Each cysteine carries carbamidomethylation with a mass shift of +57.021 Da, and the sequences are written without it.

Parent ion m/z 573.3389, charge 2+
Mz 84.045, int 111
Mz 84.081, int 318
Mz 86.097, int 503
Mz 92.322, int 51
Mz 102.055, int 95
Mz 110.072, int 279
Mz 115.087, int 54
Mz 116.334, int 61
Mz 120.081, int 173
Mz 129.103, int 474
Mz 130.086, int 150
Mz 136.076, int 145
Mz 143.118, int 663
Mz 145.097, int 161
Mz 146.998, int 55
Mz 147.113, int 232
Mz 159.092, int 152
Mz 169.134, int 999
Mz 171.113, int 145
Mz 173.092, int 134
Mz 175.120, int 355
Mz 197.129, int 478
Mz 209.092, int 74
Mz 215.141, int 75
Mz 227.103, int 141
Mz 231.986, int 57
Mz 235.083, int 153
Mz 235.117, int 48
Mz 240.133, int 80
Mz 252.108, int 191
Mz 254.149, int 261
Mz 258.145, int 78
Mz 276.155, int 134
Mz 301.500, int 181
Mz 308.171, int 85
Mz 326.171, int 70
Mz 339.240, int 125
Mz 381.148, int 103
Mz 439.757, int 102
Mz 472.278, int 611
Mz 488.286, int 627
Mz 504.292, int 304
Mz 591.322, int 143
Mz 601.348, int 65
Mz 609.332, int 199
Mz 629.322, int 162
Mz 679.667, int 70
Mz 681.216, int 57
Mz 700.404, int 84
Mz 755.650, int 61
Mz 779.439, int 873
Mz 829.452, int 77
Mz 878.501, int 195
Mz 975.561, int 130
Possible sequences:
1. GIPVGIHPVEK: confident, 99%
Mods: none
Theoretical neutral mass: 1144.6604 Da
Matched intensity: 73%
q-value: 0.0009
Species: Streptomyces peucetius
Explained peaks:
Mz 84.045, int 111, label Imm-E-H2O
Mz 84.081, int 318, label Imm-K-NH3
Mz 86.097, int 503, label Imm-L/I
Mz 92.322, int 51, label ?
Mz 102.055, int 95, label Imm-E
Mz 110.072, int 279, label Imm-H
Mz 115.087, int 54, label ?
Mz 116.334, int 61, label ?
Mz 120.081, int 173, label ?
Mz 129.103, int 474, label y1-H2O+
Mz 130.086, int 150, label y1-NH3+
Mz 136.076, int 145, label ?
Mz 143.118, int 663, label a2+
Mz 145.097, int 161, label ?
Mz 146.998, int 55, label ?
Mz 147.113, int 232, label y1+
Mz 159.092, int 152, label ?
Mz 169.134, int 999, label int(PV-CO)
Mz 171.113, int 145, label b2+
Mz 173.092, int 134, label ?
Mz 175.120, int 355, label ?
Mz 197.129, int 478, label int(PV)
Mz 209.092, int 74, label ?
Mz 215.141, int 75, label ?
Mz 227.103, int 141, label ?
Mz 231.986, int 57, label ?
Mz 235.083, int 153, label ?
Mz 235.117, int 48, label int(HP)
Mz 240.133, int 80, label ?
Mz 252.108, int 191, label ?
Mz 254.149, int 261, label int(PVG)
Mz 258.145, int 78, label y2-H2O+
Mz 276.155, int 134, label y2+
Mz 301.500, int 181, label ?
Mz 308.171, int 85, label int(GIH)
Mz 326.171, int 70, label int(PVE)
Mz 339.240, int 125, label ?
Mz 381.148, int 103, label ?
Mz 439.757, int 102, label y8++
Mz 472.278, int 611, label y4+
Mz 488.286, int 627, label y9++
Mz 504.292, int 304, label int(PVGIH)
Mz 591.322, int 143, label y5-H2O+
Mz 601.348, int 65, label int(PVGIHP)
Mz 609.332, int 199, label y5+
Mz 629.322, int 162, label ?
Mz 679.667, int 70, label ?
Mz 681.216, int 57, label ?
Mz 700.404, int 84, label ?
Mz 755.650, int 61, label ?
Mz 779.439, int 873, label y7+
Mz 829.452, int 77, label ?
Mz 878.501, int 195, label y8+
Mz 975.561, int 130, label y9+

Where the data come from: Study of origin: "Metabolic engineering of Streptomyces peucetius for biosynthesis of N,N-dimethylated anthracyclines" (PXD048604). Organism: Streptomyces peucetius subsp. caesius. The proteins had been digested by trypsin. Peptides were fragmented with HCD and the spectra were recorded on Q Exactive HF.